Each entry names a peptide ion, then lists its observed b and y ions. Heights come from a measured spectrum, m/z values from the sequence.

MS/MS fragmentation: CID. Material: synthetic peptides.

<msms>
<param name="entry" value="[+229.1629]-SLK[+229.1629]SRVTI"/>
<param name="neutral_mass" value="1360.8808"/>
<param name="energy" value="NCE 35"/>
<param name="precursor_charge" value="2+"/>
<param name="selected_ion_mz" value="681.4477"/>
<mzs>233.150 317.202 430.286 437.792 466.808 488.319 515.842 523.350 565.377 575.351 615.900 787.544 874.576 932.609 1030.677 1045.693</mzs>
<intensities>1 9 4 5 4 5 50 7 36 20 100 11 4 11 2 11</intensities>
<ann>"y2+" "b1+" "b2+" "b4++" "y6++" "y4+" "b5++" "y7++" "b6++" "y5+" "b7++" "b3+" "b4+" "y6+" "b5+" "y7+"</ann>
</msms>

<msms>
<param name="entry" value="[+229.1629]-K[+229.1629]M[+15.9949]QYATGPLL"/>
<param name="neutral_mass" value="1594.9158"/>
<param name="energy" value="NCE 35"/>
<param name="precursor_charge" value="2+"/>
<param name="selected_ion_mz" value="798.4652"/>
<mzs>342.239 399.260 500.308 548.815 571.345 587.428 599.339 627.849 676.376 732.918 734.408 862.467 1009.502 1025.585 1096.623 1197.670 1254.692</mzs>
<intensities>7 4 5 14 2 7 32 34 14 100 7 2 1 7 19 8 11</intensities>
<ann>"y3+" "y4+" "y5+" "b5++" "y6+" "b1+" "b6++" "b7++" "b8++" "b9++" "y7+" "y8+" "y9+" "b4+" "b5+" "b6+" "b7+"</ann>
</msms>

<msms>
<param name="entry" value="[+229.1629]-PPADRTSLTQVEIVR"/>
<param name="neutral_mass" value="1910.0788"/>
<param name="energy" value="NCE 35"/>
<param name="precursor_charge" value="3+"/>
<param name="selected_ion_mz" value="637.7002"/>
<mzs>258.661 274.187 383.724 387.271 422.748 424.276 434.248 477.764 479.290 495.313 516.314 522.806 534.306 573.330 584.830 610.340 615.382 648.859 651.380 698.393 708.894 743.441 744.412 762.915 766.441 792.939 819.457 844.489 867.489 868.991 957.573 1044.605 1067.605 1145.652 1296.711</mzs>
<intensities>1 2 9 16 1 1 3 3 2 7 10 3 7 8 8 54 14 22 57 11 2 10 5 100 4 28 49 17 2 36 4 6 1 6 1</intensities>
<ann>"y4++" "y2+" "b5++" "y3+" "y7++" "b2+" "b6++" "b7++" "y8++" "b3+" "y4+" "y9++" "b8++" "y10++" "b9++" "b4+" "y5+" "b10++" "y11++" "b11++" "y12++" "y6+" "y13++" "b12++" "b5+" "y14++" "b13++" "y7+" "b6+" "b14++" "y8+" "y9+" "b8+" "y10+" "b10+"</ann>
</msms>

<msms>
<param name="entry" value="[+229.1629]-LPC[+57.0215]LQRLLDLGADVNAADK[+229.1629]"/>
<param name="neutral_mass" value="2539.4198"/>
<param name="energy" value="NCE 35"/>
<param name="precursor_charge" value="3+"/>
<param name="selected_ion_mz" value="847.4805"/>
<mzs>343.254 376.276 491.303 499.294 555.836 562.340 600.338 601.833 612.378 633.377 669.892 713.422 726.434 747.420 754.945 772.430 790.463 897.511 954.532 961.515 971.052 990.051 997.581 1025.569 1032.552 1083.083 1089.574 1099.594 1110.666 1202.658 1223.750 1317.685 1338.776 1451.861</mzs>
<intensities>19 30 8 6 2 8 3 1 6 10 100 5 6 15 6 1 7 11 14 5 1 11 8 6 2 40 8 75 1 32 1 2 4 3</intensities>
<ann>"b1+" "y1+" "y2+" "b6++" "b7++" "y3+" "b3+" "y10++" "b8++" "y4+" "b9++" "b4+" "b10++" "y5+" "b11++" "y13++" "b12++" "b14++" "b15++" "y7+" "y16++" "b16++" "b6+" "b17++" "y8+" "b18++" "y9+" "y18++" "b7+" "y10+" "b8+" "y11+" "b9+" "b10+"</ann>
</msms>

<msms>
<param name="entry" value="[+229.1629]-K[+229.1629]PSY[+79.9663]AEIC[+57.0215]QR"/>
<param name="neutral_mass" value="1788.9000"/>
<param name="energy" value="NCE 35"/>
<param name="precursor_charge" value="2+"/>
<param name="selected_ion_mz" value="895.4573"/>
<mzs>303.178 463.208 576.292 587.428 607.815 664.357 684.481 705.335 744.372 771.513 776.372 808.401 1014.543 1019.402 1085.580 1106.434 1203.486 1214.622 1327.706 1487.737 1615.796</mzs>
<intensities>1 8 19 94 4 2 1 3 5 3 7 15 2 3 3 11 100 17 11 2 5</intensities>
<ann>"y2+" "y3+" "y4+" "b1+" "b6++" "b7++" "b2+" "y5+" "b8++" "b3+" "y6+" "b9++" "b4+" "y7+" "b5+" "y8+" "y9+" "b6+" "b7+" "b8+" "b9+"</ann>
</msms>